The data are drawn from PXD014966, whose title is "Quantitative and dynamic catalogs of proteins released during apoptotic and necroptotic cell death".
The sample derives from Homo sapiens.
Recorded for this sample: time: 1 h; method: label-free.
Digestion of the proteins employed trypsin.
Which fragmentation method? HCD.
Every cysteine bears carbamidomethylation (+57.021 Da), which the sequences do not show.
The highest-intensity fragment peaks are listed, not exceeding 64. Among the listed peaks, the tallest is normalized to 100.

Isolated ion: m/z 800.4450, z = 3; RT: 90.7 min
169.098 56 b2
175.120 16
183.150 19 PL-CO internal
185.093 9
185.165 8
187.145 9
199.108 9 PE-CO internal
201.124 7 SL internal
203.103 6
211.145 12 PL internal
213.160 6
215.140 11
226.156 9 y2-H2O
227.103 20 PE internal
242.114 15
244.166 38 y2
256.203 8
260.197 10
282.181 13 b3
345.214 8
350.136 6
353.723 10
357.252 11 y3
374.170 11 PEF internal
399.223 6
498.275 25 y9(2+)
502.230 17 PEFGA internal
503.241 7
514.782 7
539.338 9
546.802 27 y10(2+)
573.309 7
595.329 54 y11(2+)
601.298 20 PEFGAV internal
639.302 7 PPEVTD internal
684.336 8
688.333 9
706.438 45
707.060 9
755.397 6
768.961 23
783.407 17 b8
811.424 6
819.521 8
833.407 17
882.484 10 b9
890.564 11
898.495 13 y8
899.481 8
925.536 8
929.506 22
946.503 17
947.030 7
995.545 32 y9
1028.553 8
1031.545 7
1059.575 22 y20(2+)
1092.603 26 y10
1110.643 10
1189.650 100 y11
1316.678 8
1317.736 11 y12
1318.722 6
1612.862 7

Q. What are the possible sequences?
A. APLPEFGAVSLKPPPPEVTDLPK [99%]